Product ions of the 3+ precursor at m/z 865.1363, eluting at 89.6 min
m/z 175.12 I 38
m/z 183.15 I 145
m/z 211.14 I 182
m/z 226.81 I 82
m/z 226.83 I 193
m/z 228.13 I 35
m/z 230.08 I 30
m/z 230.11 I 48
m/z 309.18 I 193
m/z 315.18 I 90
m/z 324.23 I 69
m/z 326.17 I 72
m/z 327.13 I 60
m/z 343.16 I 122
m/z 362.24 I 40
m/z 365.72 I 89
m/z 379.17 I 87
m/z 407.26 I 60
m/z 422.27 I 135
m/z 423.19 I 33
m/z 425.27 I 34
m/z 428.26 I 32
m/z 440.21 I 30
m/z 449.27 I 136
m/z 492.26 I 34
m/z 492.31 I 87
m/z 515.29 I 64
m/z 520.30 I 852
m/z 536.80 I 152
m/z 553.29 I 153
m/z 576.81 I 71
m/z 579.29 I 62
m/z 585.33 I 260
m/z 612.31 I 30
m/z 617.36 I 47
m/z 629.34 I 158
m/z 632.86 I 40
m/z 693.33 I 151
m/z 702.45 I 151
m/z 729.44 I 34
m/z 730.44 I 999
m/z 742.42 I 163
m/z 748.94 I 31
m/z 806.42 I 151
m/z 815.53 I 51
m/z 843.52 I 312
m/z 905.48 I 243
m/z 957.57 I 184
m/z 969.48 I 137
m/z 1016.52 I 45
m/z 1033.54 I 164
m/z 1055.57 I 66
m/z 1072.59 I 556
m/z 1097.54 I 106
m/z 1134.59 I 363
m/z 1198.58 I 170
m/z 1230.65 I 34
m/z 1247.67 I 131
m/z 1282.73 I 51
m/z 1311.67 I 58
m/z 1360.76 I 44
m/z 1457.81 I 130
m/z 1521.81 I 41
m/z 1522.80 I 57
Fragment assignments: 175.12 [y1], 379.17 [y3], 492.26 [y4], 579.29 [y5], 693.33 [y6], 806.42 [y7], 969.48 [y8], 1097.54 [y9], 1198.58 [y10], 1311.67 [y11], 1521.81 [y13], 362.24 [b1], 449.27 [b2], 520.30 [b3], 617.36 [b4], 730.44 [b5], 843.52 [b6], 957.57 [b7], 1072.59 [b8], 1282.73 [b10], 315.18 [y3-CH4SO], 428.26 [y4-CH4SO], 515.29 [y5-CH4SO], 629.34 [y6-CH4SO], 742.42 [y7-CH4SO], 905.48 [y8-CH4SO], 1033.54 [y9-CH4SO], 1134.59 [y10-CH4SO], 1247.67 [y11-CH4SO], 1360.76 [y12-CH4SO], 1457.81 [y13-CH4SO], 1055.57 [b8-NH3], 492.31 [a3], 702.45 [a5], 815.53 [a6], 183.15 [internal-PL-CO], 211.14 [internal-PL], 228.13 [internal-IN], 230.08 [internal-ND], 230.11 [internal-TQ], 324.23 [internal-PLI], 326.17 [internal-DPL], 327.13 [internal-NDP], 343.16 [internal-IND], 425.27 [internal-PLLT], 440.21 [internal-INDP], 553.29 [internal-PLIND]
Top hit: [TMTpro]-GSAPLINDPLLTQYINSLGM[Oxidation]R (secure)
Calculated mass: 2592.3906 Da
Error: -1.4 ppm
Matched intensity: 82%
Bond coverage: 18 of 20
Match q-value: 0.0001
Neutral mass: 2592.387 Da
Residues the ladder does not order: P9-L10, G19-M20

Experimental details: Digestion enzyme: trypsin. The peptides were measured on Orbitrap Fusion Lumos.